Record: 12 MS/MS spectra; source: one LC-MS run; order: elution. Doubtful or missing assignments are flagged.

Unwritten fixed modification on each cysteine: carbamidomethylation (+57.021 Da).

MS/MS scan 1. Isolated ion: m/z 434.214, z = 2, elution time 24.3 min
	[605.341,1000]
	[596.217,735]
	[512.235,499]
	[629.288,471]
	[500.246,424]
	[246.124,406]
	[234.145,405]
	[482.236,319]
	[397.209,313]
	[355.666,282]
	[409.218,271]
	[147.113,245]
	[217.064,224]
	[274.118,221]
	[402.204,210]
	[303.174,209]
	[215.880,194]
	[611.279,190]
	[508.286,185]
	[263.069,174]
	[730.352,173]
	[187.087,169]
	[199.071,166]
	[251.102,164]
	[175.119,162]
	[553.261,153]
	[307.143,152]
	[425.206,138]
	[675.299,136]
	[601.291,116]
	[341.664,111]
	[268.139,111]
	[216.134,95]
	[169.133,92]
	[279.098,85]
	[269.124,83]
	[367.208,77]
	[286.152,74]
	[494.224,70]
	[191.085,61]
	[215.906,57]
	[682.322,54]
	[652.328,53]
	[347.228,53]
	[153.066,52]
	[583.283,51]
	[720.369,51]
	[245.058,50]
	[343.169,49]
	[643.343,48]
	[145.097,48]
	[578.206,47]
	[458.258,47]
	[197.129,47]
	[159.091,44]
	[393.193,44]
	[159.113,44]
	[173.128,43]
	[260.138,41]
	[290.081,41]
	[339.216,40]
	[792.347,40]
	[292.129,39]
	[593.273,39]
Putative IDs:
1. QSVGSFDK	fairly confident, 90%
What each peak is: 147.11 y1, 553.26 y5, 652.33 y6, 199.07 b2-17, 425.21 p-18(2+)

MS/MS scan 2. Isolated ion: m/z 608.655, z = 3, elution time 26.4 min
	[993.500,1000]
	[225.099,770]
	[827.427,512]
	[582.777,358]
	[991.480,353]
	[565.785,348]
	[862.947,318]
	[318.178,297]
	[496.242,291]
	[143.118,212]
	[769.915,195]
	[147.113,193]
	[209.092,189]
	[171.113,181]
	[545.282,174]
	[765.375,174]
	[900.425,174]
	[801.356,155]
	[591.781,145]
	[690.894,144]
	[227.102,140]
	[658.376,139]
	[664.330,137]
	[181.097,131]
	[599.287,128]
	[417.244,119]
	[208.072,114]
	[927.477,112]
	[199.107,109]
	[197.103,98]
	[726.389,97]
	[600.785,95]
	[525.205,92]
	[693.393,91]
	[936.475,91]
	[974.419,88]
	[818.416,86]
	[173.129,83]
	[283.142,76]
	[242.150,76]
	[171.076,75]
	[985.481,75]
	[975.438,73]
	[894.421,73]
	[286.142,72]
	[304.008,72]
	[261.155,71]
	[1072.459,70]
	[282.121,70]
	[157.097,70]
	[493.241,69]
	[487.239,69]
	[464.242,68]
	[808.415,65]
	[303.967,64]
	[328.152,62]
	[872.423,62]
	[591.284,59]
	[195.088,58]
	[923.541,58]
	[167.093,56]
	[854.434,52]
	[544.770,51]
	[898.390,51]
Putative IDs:
1. VADSATEVQHKPTEALK	fairly confident, 90%
What each peak is: 147.11 y1, 658.38 y6, 923.54 y8, 726.39 y13(2+), 769.92 y14(2+), 827.43 y15(2+), 862.95 y16(2+), 171.11 b2, 286.14 b3, 818.42 y15-18(2+), 854.43 y16-17(2+), 143.12 a2, 328.15 internal PTE
Probably co-isolated: SHGQDYLVGNK [z=2] - 225.10 b2, 261.16 y2, 282.12 b3, 318.18 y3, 417.24 y4, 525.21 b5, 693.39 y6, 801.36 b7, 900.43 b8, 936.48 y8, 993.50 y9

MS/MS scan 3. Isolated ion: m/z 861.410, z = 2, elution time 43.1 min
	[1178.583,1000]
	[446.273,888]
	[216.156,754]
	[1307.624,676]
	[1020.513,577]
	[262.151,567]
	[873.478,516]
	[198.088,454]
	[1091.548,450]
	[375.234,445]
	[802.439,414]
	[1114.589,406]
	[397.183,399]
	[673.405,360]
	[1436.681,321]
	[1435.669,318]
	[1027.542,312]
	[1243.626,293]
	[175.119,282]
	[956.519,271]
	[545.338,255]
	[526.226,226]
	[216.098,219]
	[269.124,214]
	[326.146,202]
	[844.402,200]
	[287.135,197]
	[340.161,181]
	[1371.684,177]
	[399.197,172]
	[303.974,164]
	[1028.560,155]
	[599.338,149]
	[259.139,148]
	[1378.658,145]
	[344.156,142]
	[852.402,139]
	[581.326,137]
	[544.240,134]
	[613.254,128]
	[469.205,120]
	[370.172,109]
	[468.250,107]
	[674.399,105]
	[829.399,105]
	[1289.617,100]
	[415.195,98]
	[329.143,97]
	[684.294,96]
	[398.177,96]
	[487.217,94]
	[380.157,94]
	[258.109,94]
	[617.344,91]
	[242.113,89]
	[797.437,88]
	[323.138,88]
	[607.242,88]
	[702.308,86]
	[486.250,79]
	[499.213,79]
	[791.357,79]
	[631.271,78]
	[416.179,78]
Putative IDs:
1. GSAAGAESAM(+15.99)AEQVALSR	confident, 99%
What each peak is: 175.12 y1, 262.15 y2, 375.23 y3, 446.27 y4, 545.34 y5, 673.41 y6, 802.44 y7, 873.48 y8, 1020.51 y9, 1091.55 y10, 1178.58 y11, 1307.62 y12, 1378.66 y13, 1435.67 y14, 216.10 b3, 287.14 b4, 344.16 b5, 415.20 b6, 544.24 b7, 631.27 b8, 702.31 b9, 956.52 y9-64, 1114.59 y11-64, 1243.63 y12-64, 1289.62 y12-18, 1371.68 y14-64, 198.09 b3-18, 269.12 b4-18, 326.15 b5-18, 397.18 b6-18, 526.23 b7-18, 613.25 b8-18, 684.29 b9-18, 259.14 a4, 852.40 p-18(2+), 258.11 internal EQ, 329.14 internal AEQ, 1436.68 y14 isotope

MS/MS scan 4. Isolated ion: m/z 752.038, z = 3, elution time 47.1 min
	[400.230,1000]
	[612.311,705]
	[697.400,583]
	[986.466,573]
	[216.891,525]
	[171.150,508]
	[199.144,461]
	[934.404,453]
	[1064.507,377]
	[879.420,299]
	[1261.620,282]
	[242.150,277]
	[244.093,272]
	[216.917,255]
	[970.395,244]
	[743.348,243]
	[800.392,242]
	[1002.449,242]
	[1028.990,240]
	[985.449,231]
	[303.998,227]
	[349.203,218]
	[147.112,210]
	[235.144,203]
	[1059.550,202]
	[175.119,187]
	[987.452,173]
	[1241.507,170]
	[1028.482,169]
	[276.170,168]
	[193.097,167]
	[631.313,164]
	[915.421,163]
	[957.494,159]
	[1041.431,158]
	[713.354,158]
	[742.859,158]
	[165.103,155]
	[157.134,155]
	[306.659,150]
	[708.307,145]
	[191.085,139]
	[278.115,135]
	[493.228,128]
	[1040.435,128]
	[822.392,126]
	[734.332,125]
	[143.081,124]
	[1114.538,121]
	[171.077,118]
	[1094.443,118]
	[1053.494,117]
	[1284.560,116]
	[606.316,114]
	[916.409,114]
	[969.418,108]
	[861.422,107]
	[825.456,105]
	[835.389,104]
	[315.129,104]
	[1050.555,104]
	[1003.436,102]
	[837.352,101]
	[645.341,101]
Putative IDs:
1. VVLSLQHASDTTSDSTPDPQR	fairly confident, 90%
What each peak is: 175.12 y1, 400.23 y3, 612.31 y5, 306.66 y5(2+), 713.35 y6, 800.39 y7, 915.42 y8, 1002.45 y9, 1028.48 y19(2+), 199.14 b2, 1050.56 b10, 861.42 b17-18(2+), 171.15 a2, 1028.99 y19(2+) isotope

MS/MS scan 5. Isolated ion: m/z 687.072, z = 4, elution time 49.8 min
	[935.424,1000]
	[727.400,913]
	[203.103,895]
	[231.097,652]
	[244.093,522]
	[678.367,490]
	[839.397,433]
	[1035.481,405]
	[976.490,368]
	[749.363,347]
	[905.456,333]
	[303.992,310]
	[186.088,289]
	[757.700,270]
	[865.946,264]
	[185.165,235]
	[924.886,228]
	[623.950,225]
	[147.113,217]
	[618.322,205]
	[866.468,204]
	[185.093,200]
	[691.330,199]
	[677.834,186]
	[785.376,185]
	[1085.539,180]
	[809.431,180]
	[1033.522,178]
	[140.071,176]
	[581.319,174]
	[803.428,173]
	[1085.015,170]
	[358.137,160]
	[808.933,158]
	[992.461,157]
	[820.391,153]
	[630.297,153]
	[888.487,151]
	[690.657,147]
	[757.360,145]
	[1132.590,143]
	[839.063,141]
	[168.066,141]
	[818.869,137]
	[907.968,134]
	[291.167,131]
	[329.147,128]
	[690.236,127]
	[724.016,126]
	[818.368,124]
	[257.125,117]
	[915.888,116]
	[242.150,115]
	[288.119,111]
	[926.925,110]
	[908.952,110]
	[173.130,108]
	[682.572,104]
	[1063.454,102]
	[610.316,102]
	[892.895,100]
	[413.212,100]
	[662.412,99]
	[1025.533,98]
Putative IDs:
1. TEGSTTVSLPHSAMSPVQDEERDSGK	confident, 99%
What each peak is: 147.11 y1, 291.17 y3, 691.33 y6, 820.39 y7, 1063.45 y9, 630.30 y11(2+), 818.37 y15(2+), 623.95 y17(3+), 1035.48 y19(2+), 690.66 y19(3+), 1085.02 y20(2+), 757.36 y21(3+), 839.06 y24(3+), 231.10 b2, 288.12 b3, 203.10 a2, 682.57 p-18(4+), 757.70 y21(3+) isotope, 818.87 y15(2+) isotope

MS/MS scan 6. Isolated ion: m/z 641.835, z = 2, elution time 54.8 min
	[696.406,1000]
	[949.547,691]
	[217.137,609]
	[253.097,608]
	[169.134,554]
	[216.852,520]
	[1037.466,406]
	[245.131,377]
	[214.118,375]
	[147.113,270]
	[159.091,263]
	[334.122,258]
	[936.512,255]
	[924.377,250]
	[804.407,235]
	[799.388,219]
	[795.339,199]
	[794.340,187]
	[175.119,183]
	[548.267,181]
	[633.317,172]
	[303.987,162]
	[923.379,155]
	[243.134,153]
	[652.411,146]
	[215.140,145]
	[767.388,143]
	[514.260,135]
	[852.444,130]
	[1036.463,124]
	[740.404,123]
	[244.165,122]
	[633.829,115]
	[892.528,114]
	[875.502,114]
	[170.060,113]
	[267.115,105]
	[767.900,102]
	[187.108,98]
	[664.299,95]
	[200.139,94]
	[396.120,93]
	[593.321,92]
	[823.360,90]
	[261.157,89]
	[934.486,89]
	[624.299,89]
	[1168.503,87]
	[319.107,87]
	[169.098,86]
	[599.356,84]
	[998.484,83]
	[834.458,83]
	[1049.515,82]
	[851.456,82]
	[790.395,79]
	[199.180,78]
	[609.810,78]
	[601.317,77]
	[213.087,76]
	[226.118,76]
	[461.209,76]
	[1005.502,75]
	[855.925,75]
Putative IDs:
1. WM(+15.99)GPVPPAVNAK	fairly confident, 90%
What each peak is: 147.11 y1, 599.36 y6, 696.41 y7, 892.53 y9, 949.55 y10, 334.12 b2, 200.14 y2-18, 875.50 y9-17, 633.32 p-17(2+), 159.09 immonium W
Probably co-isolated: LMIEMDGTENK [z=2] - 245.13 b2, 261.16 y2, 548.27 y5, 794.34 y7, 923.38 y8, 1036.46 y9

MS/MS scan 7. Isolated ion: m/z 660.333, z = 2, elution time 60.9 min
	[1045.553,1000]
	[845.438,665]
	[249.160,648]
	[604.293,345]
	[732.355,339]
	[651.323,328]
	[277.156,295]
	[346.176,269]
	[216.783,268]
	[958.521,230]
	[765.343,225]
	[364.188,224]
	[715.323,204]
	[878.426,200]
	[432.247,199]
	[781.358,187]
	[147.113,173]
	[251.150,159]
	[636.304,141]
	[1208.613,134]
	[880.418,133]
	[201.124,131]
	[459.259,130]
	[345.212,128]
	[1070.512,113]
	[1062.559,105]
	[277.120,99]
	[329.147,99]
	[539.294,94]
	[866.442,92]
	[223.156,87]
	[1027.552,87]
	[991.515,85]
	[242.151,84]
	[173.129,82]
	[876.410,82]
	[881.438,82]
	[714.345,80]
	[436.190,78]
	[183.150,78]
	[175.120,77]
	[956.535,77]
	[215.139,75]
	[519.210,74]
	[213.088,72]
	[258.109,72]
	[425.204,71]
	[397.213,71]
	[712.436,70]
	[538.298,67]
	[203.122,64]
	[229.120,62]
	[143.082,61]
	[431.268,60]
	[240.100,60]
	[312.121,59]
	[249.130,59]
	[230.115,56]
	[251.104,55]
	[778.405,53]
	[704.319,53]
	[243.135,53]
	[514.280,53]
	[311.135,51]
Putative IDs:
1. QEALIESLCEK	confident, 99%
What each peak is: 147.11 y1, 436.19 y3, 636.30 y5, 765.34 y6, 878.43 y7, 991.52 y8, 1062.56 y9, 258.11 b2, 329.15 b3, 240.10 b2-18, 311.14 b3-18, 312.12 b3-17, 425.20 b4-17, 230.12 a2, 651.32 p-18(2+)

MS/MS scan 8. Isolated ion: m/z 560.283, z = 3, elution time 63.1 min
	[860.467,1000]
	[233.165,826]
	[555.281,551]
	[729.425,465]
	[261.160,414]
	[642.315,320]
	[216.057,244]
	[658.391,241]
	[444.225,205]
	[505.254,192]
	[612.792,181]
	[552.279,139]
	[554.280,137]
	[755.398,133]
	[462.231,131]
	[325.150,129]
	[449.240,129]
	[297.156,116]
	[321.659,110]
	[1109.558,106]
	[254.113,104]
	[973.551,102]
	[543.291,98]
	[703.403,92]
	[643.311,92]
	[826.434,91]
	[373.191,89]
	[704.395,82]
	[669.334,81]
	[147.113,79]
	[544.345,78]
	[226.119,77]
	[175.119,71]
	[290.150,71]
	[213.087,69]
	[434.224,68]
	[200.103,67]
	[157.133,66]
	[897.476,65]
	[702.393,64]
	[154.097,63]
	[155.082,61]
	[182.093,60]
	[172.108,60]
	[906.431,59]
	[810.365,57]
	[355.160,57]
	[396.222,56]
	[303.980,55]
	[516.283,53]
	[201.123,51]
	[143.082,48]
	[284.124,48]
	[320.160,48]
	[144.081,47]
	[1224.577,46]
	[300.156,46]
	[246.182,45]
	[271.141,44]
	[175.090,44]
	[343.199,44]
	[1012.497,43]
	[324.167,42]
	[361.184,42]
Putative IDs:
1. QAAAIDPDAALHAVCR	confident, 99%
What each peak is: 175.12 y1, 434.22 y3, 505.25 y4, 642.32 y5, 321.66 y5(2+), 755.40 y6, 826.43 y7, 897.48 y8, 449.24 y8(2+), 1012.50 y9, 1109.56 y10, 555.28 y10(2+), 1224.58 y11, 612.79 y11(2+), 669.33 y12(2+), 200.10 b2, 271.14 b3, 182.09 b2-18, 254.11 b3-17, 324.17 b4-18, 325.15 b4-17, 552.28 b6-18, 906.43 b10-18, 172.11 a2, 554.28 p-18(3+), 284.12 internal PDA, 300.16 internal AID, 355.16 internal PDAA

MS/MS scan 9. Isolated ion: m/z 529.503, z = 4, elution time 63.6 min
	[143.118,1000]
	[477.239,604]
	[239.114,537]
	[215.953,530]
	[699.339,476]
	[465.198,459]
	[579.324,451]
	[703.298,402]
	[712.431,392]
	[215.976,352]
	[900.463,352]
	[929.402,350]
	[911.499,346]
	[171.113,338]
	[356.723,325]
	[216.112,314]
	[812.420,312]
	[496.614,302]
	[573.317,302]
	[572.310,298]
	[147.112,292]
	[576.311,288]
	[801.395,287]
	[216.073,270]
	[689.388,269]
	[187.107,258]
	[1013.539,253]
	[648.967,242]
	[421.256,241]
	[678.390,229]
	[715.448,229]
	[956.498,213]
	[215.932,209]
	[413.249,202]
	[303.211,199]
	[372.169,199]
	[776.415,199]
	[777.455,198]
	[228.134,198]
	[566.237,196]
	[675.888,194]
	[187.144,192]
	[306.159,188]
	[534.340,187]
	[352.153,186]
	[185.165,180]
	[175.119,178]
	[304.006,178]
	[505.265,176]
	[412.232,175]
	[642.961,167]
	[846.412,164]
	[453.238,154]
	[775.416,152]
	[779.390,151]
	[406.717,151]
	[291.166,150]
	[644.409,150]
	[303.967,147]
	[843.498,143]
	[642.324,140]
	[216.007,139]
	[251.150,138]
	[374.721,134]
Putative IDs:
1. AVAAAHTFFVGNPEHMEMR	fairly confident, 90%
What each peak is: 175.12 y1, 306.16 y2, 566.24 y4, 703.30 y5, 352.15 y5(2+), 929.40 y7, 465.20 y7(2+), 648.97 y17(3+), 171.11 b2, 642.32 b13(2+), 143.12 a2

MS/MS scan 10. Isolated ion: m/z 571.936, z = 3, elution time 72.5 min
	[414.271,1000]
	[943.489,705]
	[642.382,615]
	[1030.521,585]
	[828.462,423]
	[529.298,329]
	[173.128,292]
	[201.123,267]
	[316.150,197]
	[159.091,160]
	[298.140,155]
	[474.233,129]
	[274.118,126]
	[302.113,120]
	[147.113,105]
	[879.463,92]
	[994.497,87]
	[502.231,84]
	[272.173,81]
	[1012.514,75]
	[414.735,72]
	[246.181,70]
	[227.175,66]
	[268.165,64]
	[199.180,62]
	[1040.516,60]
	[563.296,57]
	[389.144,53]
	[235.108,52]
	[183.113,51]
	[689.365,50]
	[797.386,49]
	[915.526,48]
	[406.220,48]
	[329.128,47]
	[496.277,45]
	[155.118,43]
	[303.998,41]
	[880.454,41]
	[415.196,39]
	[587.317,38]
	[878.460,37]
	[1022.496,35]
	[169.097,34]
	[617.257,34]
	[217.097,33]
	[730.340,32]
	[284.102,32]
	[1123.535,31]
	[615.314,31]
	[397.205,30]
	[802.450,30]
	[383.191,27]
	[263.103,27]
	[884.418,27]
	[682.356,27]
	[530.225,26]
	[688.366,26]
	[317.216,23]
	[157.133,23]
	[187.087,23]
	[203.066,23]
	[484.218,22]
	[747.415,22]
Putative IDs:
1. CSVPFTAVEFHYEK	tentative, 60%
2. anything else	tentative, 40%
What each peak is: 147.11 y1, 1022.50 y8, 1123.54 y9, 329.13 b3-18

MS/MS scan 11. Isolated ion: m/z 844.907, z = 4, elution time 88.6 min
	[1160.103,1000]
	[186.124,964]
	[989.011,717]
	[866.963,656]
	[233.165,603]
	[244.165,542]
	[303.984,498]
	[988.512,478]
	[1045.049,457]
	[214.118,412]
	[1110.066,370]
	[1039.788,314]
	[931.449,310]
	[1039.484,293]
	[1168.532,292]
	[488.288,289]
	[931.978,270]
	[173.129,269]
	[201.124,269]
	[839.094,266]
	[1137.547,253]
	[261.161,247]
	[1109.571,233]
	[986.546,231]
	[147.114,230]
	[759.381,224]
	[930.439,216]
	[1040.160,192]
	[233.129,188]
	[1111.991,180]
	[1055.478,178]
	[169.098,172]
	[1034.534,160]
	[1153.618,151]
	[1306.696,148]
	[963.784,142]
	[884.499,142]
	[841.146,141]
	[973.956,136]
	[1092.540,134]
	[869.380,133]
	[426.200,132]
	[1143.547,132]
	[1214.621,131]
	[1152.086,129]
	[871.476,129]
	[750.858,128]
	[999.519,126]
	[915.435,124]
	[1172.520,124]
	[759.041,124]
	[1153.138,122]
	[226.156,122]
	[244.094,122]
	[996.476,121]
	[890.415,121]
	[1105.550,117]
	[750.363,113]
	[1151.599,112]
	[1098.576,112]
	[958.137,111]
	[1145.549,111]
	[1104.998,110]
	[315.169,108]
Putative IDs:
1. FLEDQIAHHPETVPSEDYYAYHFVPFPK	fairly confident, 90%
What each peak is: 147.11 y1, 244.17 y2, 488.29 y4, 871.48 y7, 1034.53 y8, 930.44 y15(2+), 1143.55 y19(2+), 915.44 y23(3+), 958.14 y24(3+), 996.48 y25(3+), 1039.48 y26(3+), 261.16 b2, 759.38 b13(2+), 963.78 b24(3+), 226.16 y2-18, 750.36 b13-18(2+), 750.86 b13-17(2+), 233.17 a2

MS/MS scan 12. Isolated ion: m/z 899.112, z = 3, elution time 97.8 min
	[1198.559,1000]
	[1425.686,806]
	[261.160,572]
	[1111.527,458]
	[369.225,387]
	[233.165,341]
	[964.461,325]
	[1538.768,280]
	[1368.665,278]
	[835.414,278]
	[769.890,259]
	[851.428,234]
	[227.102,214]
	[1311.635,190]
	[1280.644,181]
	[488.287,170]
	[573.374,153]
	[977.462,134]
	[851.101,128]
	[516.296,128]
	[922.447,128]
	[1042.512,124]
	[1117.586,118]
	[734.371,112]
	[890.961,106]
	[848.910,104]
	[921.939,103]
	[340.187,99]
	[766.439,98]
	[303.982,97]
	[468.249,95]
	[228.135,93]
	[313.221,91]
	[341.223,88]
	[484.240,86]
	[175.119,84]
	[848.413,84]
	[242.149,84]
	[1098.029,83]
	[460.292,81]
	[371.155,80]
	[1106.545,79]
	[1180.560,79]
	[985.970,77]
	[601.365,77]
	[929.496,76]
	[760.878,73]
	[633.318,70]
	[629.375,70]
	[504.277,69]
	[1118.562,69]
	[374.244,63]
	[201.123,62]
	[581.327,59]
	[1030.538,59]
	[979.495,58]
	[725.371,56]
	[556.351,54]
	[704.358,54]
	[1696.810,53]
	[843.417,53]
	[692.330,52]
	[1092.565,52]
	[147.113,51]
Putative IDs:
1. GSPELQLQFSNDVYSTYHLFPPR	confident, 99%
What each peak is: 175.12 y1, 369.23 y3, 516.30 y4, 629.38 y5, 766.44 y6, 929.50 y7, 1030.54 y8, 1117.59 y9, 1280.64 y10, 848.41 y14(2+), 921.94 y15(2+), 985.97 y16(2+), 1042.51 y17(2+), 1106.55 y18(2+), 371.16 b4, 484.24 b5, 725.37 b7, 977.46 y16-17(2+), 1098.03 y18-17(2+), 835.41 b8-18, 340.19 internal PEL, 468.25 internal PELQ, 581.33 internal PELQL, 848.91 y14(2+) isotope, 922.45 y15(2+) isotope
Probably co-isolated: LFIGGLSFETTEESLR [z=2] - 261.16 b2, 374.24 b3, 488.29 b5, 504.28 y4, 633.32 y5, 734.37 y6, 964.46 y8, 1111.53 y9, 1198.56 y10, 1311.64 y11, 1368.67 y12, 1425.69 y13, 1538.77 y14

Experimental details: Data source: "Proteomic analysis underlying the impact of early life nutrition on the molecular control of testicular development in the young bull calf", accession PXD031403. Taxonomy: Bos taurus. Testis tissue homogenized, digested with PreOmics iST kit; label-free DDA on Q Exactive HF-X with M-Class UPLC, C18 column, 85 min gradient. Proteolysis: trypsin. Fragmentation was done with HCD.